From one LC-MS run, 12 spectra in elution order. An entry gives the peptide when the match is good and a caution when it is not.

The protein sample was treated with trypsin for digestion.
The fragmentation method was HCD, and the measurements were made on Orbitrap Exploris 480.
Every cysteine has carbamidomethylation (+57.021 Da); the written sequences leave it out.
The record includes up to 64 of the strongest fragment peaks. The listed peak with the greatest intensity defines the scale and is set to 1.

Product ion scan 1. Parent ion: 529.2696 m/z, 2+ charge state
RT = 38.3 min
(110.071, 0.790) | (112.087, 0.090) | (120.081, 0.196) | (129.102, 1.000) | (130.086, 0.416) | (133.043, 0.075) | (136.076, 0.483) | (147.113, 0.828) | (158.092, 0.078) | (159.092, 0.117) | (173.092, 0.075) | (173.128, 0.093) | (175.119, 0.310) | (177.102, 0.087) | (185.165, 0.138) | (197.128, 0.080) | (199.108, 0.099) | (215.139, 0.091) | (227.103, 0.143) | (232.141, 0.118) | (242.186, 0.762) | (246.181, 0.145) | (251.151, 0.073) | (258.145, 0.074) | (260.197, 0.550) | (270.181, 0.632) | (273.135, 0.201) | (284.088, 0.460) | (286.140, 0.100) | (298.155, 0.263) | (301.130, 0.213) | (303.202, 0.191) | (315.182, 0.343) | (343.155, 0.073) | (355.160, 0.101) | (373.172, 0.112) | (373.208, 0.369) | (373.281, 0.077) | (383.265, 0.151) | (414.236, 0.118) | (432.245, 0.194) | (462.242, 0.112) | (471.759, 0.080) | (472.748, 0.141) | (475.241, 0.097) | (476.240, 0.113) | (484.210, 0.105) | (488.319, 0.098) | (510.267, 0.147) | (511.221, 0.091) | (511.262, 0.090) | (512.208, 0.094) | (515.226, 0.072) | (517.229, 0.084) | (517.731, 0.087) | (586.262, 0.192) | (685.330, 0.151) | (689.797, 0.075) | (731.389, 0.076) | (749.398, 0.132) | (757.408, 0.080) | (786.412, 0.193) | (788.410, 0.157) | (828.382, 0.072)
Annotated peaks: y1 (147.113), y3 (373.208), y7 (757.408), b2 (301.130), b4 (515.226), b5 (586.262), b6 (685.330), y1-H2O (129.102), y1-NH3 (130.086), y2-H2O (258.145), a2 (273.135), internal VDA (286.140), imm. H (110.071), imm. Y (136.076)
Sequences that fit:
- HYVDAVPEK [99%]
Modified residues: none
Chemical formula: C48H72N12O15
Precursor mass error: +0.6 ppm
Neutral mass: 1056.525 Da

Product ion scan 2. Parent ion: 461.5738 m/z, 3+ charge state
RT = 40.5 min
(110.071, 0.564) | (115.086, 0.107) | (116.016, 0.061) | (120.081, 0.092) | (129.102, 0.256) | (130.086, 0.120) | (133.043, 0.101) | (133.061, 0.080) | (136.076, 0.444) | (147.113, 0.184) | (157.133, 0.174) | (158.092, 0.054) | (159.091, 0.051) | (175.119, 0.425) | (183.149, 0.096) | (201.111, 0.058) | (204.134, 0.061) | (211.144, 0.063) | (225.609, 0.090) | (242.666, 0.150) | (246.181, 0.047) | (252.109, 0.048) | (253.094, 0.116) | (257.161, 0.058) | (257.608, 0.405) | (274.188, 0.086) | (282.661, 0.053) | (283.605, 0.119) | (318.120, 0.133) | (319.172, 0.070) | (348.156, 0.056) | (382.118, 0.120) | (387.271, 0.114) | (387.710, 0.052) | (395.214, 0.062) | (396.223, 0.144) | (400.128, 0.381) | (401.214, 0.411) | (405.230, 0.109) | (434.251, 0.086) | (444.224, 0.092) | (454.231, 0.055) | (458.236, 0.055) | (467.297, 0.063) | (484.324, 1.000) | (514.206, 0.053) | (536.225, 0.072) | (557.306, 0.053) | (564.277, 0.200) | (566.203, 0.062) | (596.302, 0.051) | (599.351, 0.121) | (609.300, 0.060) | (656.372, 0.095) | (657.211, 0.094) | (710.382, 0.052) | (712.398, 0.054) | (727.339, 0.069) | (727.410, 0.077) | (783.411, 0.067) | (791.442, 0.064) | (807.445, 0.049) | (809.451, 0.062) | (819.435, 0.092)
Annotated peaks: y1 (175.119), y3 (401.214), y3^2 (201.111), y4 (564.277), y5 (727.339), b5 (656.372), b6 (819.435), y1-NH3 (158.092), a6 (791.442), imm. Y (136.076)
Sequences that fit:
- RKLEEYYPER [90%]
Modified residues: none
Chemical formula: C62H95N17O19
Precursor mass error: +0.4 ppm
Neutral mass: 1381.700 Da
Probably co-isolated: HDM(ox)PCQDPIVR/3 at m/z 461.88, with b2 (253.094), y2 (274.188), y3 (387.271), b3 (400.128), y4 (484.324), y5 (599.351), b5 (657.211), y6 (727.410)

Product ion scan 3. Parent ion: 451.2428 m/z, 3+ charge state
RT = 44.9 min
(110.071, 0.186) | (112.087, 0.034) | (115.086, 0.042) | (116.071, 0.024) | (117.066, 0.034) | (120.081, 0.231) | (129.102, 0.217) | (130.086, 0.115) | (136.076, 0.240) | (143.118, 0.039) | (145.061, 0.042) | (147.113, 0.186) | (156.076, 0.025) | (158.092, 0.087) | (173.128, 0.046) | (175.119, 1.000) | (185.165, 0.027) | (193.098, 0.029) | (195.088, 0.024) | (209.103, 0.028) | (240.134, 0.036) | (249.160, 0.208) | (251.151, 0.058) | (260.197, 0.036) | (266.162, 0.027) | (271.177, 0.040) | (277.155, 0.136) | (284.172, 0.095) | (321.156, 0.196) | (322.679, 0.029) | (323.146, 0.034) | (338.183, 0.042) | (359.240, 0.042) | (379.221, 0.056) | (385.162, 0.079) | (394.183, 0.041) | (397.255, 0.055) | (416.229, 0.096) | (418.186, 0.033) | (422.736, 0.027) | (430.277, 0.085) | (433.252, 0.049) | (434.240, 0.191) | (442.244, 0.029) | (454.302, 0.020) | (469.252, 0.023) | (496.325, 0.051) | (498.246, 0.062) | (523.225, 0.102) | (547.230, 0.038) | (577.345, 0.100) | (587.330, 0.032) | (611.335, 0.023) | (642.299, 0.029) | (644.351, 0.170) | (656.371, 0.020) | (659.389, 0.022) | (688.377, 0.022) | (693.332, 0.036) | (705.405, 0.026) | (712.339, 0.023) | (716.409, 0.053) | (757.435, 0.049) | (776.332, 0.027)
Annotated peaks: y1 (147.113), y2 (284.172), y3 (397.255), y4 (496.325), y5 (659.389), y6 (716.409), b3 (323.146), b4 (394.183), b5 (523.225), b7 (693.332), y1-H2O (129.102), y1-NH3 (130.086), y2-H2O (266.162), a2 (158.092), imm. H (110.071), imm. Y (136.076)
Sequences that fit:
- ANHAEIGYVLHK [99%]
Modified residues: none
Chemical formula: C61H94N18O17
Precursor mass error: +1.6 ppm
Neutral mass: 1350.707 Da

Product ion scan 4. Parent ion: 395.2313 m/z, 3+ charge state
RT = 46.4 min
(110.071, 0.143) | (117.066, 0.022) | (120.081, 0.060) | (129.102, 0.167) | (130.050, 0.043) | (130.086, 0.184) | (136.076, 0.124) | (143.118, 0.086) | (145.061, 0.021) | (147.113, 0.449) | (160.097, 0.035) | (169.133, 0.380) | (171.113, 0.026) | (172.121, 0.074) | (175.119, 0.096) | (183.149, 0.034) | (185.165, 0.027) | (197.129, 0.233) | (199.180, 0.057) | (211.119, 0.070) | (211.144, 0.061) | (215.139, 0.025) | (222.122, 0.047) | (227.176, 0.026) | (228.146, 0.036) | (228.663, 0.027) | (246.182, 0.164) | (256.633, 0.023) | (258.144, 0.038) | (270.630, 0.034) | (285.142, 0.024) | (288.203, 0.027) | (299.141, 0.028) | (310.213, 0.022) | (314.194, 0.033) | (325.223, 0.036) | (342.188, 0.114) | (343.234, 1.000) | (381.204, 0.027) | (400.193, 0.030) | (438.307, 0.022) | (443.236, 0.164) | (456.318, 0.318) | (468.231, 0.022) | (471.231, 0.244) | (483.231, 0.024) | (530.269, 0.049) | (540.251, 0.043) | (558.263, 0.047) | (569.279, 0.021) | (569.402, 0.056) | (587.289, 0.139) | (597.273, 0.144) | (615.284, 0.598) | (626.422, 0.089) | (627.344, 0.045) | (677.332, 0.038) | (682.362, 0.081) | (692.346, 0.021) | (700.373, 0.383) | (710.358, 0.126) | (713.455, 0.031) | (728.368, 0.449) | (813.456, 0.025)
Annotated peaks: y1 (147.113), y2 (246.182), y3 (343.234), y3^2 (172.121), y4 (456.318), y4^2 (228.663), y5 (569.402), y6 (626.422), y7 (713.455), b2 (228.146), b4 (342.188), b5 (471.231), b6 (558.263), b7 (615.284), b8 (728.368), y1-H2O (129.102), y1-NH3 (130.086), y3-H2O (325.223), y4-H2O (438.307), b2-NH3 (211.119), b6-H2O (540.251), b6-H2O^2 (270.630), b7-H2O (597.273), b7-H2O^2 (299.141), b8-H2O (710.358), a4 (314.194), a5 (443.236), a6 (530.269), a7 (587.289), a8 (700.373), internal SG-CO (117.066), internal GL-CO (143.118), internal SG (145.061), internal PV-CO (169.133), internal GL (171.113), internal IP-CO (183.149), internal PV (197.129), internal LI-CO (199.180), internal IP (211.144), internal LI (227.176), internal SGL (258.144), internal IPV (310.213), internal RGGE (400.193)
Sequences that fit:
- ARGGESGLIPVK [99%]
Modified residues: none
Chemical formula: C51H90N16O16
Precursor mass error: -0.0 ppm
Neutral mass: 1182.672 Da

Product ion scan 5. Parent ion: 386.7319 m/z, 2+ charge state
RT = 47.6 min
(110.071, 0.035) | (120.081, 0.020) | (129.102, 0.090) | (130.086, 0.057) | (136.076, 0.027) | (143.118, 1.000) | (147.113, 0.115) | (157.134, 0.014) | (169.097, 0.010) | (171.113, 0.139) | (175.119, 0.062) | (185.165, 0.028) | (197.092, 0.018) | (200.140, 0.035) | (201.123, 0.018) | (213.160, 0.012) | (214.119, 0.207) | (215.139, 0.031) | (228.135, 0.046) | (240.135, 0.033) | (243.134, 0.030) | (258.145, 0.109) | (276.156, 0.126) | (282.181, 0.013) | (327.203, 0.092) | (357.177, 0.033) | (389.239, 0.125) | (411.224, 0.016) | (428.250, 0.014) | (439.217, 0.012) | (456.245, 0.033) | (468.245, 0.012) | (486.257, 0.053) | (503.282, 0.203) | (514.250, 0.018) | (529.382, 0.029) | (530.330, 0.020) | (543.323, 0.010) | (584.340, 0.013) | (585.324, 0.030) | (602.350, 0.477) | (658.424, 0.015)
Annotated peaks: y1 (147.113), y2 (276.156), y3 (389.239), y4 (503.282), y5 (602.350), b2 (171.113), y1-H2O (129.102), y1-NH3 (130.086), y2-H2O (258.145), y4-NH3 (486.257), y5-H2O (584.340), y5-NH3 (585.324), a2 (143.118), internal IV-CO (185.165), internal NL-CO (200.140), internal IV (213.160), internal VN (214.119), internal LE-CO (215.139), internal NL (228.135), internal LE (243.134), internal IVN (327.203), internal NLE (357.177), internal VNLE (456.245)
Sequences that fit:
- GIVNLEK [98%]
Modified residues: none
Chemical formula: C34H61N9O11
Precursor mass error: +0.2 ppm
Neutral mass: 771.449 Da

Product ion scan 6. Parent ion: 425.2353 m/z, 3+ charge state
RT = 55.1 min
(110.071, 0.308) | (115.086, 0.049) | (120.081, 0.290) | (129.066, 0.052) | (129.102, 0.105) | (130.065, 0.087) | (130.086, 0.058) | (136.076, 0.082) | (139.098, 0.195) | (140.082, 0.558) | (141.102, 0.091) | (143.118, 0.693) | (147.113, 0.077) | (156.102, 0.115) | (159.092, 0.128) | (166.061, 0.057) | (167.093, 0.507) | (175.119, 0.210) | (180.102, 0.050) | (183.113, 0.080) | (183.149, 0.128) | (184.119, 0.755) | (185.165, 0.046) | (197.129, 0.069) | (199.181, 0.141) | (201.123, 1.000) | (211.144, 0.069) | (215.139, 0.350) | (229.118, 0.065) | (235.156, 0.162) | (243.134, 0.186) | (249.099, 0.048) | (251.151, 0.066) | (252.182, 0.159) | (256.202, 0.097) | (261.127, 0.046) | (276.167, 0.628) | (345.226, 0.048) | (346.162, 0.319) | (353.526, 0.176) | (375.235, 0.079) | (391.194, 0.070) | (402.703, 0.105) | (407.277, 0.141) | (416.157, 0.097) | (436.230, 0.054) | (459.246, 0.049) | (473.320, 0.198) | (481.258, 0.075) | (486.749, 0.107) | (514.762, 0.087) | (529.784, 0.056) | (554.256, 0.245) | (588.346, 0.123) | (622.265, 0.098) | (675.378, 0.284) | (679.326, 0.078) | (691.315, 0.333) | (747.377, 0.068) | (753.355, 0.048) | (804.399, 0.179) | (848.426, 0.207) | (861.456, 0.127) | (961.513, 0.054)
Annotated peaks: y1 (175.119), y3 (375.235), y8-H2O^2 (486.749), b7-H2O (753.355), a2 (143.118), a3 (256.202), imm. W (159.092)
Sequences that fit:
- LGIDWEGKSIR [45%]
Neutral mass: 1272.684 Da

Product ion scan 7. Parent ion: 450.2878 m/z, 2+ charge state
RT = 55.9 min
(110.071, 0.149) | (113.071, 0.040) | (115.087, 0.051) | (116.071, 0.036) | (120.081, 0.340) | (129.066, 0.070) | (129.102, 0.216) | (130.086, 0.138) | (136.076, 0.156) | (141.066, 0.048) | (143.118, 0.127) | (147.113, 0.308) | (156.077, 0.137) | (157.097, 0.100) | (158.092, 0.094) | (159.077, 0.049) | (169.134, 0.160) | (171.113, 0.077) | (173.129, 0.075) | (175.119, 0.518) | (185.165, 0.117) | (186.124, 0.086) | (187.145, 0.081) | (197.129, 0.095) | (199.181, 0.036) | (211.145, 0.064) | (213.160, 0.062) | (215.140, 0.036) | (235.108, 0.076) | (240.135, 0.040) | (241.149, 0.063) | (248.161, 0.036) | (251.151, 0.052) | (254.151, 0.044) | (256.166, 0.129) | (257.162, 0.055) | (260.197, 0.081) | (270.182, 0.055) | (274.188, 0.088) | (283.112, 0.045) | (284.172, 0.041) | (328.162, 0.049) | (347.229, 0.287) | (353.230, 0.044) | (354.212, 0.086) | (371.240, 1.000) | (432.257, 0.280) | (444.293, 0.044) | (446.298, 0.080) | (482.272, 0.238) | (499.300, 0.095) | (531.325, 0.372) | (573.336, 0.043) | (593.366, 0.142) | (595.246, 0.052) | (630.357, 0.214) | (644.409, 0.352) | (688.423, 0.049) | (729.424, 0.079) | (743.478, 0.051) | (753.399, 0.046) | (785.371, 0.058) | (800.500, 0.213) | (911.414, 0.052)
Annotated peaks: y1 (175.119), y4 (432.257), y5 (531.325), y6 (644.409), y7 (743.478), y8 (800.500), b2 (157.097), b3 (256.166), y1-NH3 (158.092), y5-H2O^2 (257.162), a2 (129.102), internal GVL (270.182)
Sequences that fit:
- VGVLVGSLR [99%]
Modified residues: none
Chemical formula: C40H74N12O11
Precursor mass error: +1.2 ppm
Neutral mass: 898.561 Da

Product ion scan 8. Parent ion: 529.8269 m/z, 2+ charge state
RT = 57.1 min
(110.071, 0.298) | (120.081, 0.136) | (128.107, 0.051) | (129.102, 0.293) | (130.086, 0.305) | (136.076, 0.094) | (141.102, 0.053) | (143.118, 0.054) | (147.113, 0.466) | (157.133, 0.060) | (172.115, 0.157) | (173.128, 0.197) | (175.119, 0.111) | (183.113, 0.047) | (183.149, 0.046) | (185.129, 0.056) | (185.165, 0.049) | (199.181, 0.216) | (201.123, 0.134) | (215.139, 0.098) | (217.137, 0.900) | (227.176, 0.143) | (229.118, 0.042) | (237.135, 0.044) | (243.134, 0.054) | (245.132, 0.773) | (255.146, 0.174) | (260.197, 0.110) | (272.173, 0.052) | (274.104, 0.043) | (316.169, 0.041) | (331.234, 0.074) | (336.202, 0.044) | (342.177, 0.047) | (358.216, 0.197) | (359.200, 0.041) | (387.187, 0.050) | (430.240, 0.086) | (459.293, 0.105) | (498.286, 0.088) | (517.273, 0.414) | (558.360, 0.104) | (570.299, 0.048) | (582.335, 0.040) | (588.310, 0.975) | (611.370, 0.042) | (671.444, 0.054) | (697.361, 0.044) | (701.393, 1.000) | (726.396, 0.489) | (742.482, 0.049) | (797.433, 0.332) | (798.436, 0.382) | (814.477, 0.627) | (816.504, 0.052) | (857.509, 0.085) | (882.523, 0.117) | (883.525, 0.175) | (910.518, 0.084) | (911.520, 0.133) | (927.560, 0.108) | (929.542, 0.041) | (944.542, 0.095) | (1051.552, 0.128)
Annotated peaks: y1 (147.113), y8 (816.504), b2 (243.134), b5 (498.286), b6 (611.370), y1-H2O (129.102), y1-NH3 (130.086), y5-H2O^2 (272.173), y9-H2O (927.560), a2 (215.139)
Sequences that fit:
- LEAALITVTK [90%]
Modified residues: none
Chemical formula: C48H87N11O15
Precursor mass error: +0.9 ppm
Neutral mass: 1057.639 Da

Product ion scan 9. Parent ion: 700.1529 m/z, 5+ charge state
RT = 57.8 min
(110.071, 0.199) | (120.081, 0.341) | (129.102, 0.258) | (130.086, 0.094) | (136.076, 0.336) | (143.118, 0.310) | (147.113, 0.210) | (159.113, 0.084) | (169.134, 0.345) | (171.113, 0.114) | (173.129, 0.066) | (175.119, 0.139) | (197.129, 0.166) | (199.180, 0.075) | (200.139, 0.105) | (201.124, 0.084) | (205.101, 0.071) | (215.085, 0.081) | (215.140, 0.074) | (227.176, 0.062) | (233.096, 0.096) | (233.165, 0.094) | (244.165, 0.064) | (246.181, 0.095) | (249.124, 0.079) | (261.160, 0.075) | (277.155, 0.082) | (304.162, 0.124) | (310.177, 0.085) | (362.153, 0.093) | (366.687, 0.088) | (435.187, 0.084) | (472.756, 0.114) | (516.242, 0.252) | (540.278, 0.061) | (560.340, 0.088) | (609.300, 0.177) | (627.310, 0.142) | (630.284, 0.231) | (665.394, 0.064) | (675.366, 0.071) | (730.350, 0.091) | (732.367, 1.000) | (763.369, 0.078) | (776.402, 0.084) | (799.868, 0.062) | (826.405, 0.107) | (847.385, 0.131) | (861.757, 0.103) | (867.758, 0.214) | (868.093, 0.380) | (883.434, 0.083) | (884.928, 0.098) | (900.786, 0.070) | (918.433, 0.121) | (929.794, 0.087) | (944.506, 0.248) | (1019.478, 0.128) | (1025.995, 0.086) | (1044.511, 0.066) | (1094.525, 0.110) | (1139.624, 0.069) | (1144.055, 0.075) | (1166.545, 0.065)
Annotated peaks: y1 (147.113), y2 (246.181), y3^2 (173.129), y6 (560.340), y7 (675.366), y10 (944.506), y10^2 (472.756), y19^2 (1025.995), y20^2 (1094.525), y21^2 (1144.055), y24^3 (867.758), y25^3 (900.786), y26^3 (929.794), b2 (171.113), y1-H2O (129.102), y1-NH3 (130.086), a2 (143.118), imm. H (110.071), y24^3 M+1 (868.093)
Sequences that fit:
- GLPVGGTGASVSNIVHTQGWVHCHTPATDASGVVK [90%]
Modified residues: only the fixed ones
Chemical formula: C151H238N46O48S
Precursor mass error: -1.0 ppm
Neutral mass: 3495.728 Da

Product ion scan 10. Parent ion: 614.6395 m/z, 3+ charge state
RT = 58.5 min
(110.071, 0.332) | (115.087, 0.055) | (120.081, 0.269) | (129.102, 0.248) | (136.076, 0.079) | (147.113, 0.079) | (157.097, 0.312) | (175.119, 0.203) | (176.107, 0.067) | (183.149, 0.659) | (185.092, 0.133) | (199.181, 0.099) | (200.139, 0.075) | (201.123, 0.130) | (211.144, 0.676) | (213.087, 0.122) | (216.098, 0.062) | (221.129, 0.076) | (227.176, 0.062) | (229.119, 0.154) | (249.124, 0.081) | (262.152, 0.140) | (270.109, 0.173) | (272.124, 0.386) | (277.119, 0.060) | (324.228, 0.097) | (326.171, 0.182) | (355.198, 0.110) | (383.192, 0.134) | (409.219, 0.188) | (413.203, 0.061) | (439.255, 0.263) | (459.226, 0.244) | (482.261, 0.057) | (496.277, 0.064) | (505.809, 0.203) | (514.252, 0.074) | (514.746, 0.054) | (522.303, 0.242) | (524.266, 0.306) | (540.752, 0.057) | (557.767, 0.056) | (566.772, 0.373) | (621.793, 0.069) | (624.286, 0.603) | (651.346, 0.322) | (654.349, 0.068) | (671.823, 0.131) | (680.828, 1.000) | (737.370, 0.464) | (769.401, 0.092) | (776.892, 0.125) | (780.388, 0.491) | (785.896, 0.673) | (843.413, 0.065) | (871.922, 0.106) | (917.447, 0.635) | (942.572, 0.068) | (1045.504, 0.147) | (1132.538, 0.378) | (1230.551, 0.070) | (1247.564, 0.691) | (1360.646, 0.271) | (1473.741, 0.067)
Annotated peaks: y1 (175.119), y2 (262.152), y3 (409.219), y4 (522.303), y5 (651.346), y6 (780.388), y7 (917.447), y7^2 (459.226), y8 (1045.504), y9 (1132.538), y9^2 (566.772), y10 (1247.564), y10^2 (624.286), y11 (1360.646), y11^2 (680.828), y12 (1473.741), y12^2 (737.370), y13^2 (785.896), y13^3 (524.266), y14^2 (843.413), y15^2 (871.922), b2 (157.097), b3 (272.124), b5 (482.261), y8-H2O^2 (514.252), y8-NH3^2 (514.746), y9-H2O^2 (557.767), y11-H2O^2 (671.823), y13-H2O^2 (776.892), a2 (129.102), internal PL-CO (183.149), internal DP-CO (185.092), internal LI-CO (199.181), internal ID-CO (201.123), internal PL (211.144), internal DP (213.087), internal SQ (216.098), internal LI (227.176), internal ID (229.119), internal GDP (270.109), internal PLI (324.228), internal DPL (326.171), internal GDPL (383.192), internal DPLI (439.255), internal PLIDSQ (654.349), imm. H (110.071), imm. F (120.081)
Sequences that fit:
- VGDPLIDSQHEELFSR [99%]
Modified residues: none
Chemical formula: C80H124N22O28
Precursor mass error: +0.6 ppm
Neutral mass: 1840.897 Da

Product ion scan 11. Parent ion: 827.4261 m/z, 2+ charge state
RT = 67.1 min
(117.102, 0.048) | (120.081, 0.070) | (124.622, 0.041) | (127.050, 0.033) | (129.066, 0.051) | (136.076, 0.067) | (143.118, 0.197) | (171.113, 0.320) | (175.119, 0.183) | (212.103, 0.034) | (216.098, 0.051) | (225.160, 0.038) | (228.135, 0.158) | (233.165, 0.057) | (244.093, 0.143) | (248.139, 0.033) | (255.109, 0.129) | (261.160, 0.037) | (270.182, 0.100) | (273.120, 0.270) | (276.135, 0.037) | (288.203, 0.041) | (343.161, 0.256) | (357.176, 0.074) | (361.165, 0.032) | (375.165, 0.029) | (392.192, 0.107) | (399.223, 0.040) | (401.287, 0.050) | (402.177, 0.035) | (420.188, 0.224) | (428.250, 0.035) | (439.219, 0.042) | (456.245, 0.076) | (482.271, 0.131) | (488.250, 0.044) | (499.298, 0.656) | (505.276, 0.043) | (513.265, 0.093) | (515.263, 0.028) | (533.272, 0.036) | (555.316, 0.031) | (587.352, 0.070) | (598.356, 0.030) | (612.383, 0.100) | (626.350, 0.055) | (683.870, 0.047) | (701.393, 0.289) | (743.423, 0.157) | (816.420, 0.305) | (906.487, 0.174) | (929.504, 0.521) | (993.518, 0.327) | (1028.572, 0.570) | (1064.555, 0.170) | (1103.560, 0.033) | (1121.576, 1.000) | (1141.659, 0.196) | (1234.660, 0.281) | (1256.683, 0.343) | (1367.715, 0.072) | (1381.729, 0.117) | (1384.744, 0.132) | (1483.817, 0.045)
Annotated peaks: y1 (175.119), y2 (288.203), y4 (499.298), y5 (612.383), y6 (743.423), y7 (906.487), y8 (993.518), y9 (1064.555), y10 (1121.576), y11 (1234.660), y12 (1381.729), b3 (273.120), b4 (420.188), b5 (533.272), y4-NH3 (482.271), y10-H2O (1103.560), b2-H2O (127.050), b3-H2O (255.109), b4-H2O (402.177), b5-H2O (515.263), a4 (392.192), a5 (505.276), internal GA (129.066), internal PN (212.103), internal SQ (216.098), internal NI (228.135), internal FI-CO (233.165), internal QF-CO (248.139), internal FI (261.160), internal QF (276.135), imm. F (120.081), imm. Y (136.076)
Sequences that fit:
- GSQFIGASYMIPNIR [99%]
Modified residues: none
Chemical formula: C74H116N20O21S
Precursor mass error: +1.9 ppm
Neutral mass: 1652.838 Da
Probably co-isolated: AVVQDIVLDNGELLR/2 at m/z 827.46, with b2 (171.113), b3 (270.182), y3 (401.287), b5 (513.265), y5 (587.352), b6 (626.350), y6 (701.393), y7 (816.420), y8 (929.504), y9 (1028.572), y10 (1141.659), y11 (1256.683), y12 (1384.744), y13 (1483.817)

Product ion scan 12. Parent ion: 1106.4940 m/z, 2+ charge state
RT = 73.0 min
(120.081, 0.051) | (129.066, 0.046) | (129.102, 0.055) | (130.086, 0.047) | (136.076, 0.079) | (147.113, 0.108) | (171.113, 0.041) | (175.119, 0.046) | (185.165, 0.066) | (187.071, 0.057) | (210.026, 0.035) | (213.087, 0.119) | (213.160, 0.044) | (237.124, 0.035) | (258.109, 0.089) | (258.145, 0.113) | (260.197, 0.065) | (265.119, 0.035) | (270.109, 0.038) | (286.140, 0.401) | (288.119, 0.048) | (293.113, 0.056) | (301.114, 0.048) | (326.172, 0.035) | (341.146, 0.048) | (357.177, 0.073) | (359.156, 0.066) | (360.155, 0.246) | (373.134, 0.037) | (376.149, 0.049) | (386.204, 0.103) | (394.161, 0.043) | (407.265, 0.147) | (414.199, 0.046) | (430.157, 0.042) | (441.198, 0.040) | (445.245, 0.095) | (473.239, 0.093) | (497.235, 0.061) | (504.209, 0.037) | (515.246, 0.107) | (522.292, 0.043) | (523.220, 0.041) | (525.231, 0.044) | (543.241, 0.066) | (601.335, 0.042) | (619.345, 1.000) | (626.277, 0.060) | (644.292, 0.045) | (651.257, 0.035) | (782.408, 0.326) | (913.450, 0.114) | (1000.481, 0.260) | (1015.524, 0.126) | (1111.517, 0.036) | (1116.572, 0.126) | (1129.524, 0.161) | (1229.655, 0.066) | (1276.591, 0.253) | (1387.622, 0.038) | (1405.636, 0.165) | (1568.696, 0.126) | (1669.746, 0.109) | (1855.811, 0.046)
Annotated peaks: y1 (147.113), y2 (260.197), y3 (407.265), y4 (522.292), y5 (619.345), y6 (782.408), y7 (913.450), y8 (1000.481), y9 (1129.524), y10 (1276.591), y11 (1405.636), y12 (1568.696), y13 (1669.746), y15 (1855.811), b3 (286.140), b4 (357.177), b5 (414.199), b6 (543.241), b7 (644.292), y1-H2O (129.102), y1-NH3 (130.086), y5-H2O (601.335), y9-H2O (1111.517), y11-H2O (1387.622), b6-H2O (525.231), b7-H2O (626.277), a3 (258.145), a5 (386.204), a6 (515.246), internal AG (129.066), internal GI (171.113), internal GE (187.071), internal PD (213.087), internal TY-CO (237.124), internal AGE (258.109), internal TY (265.119), internal GET-H2O (270.109), internal GET (288.119), internal YE (293.113), internal AGET (359.156), internal PDF (360.155), internal YPD (376.149), internal ETY (394.161), internal PDFI (473.239), internal YPDF (523.220), imm. F (120.081), imm. Y (136.076)
Sequences that fit:
- DGIAGETYEFESMYPDFIK [99%]
Modified residues: none
Chemical formula: C101H142N20O34S
Precursor mass error: +0.7 ppm
Neutral mass: 2210.973 Da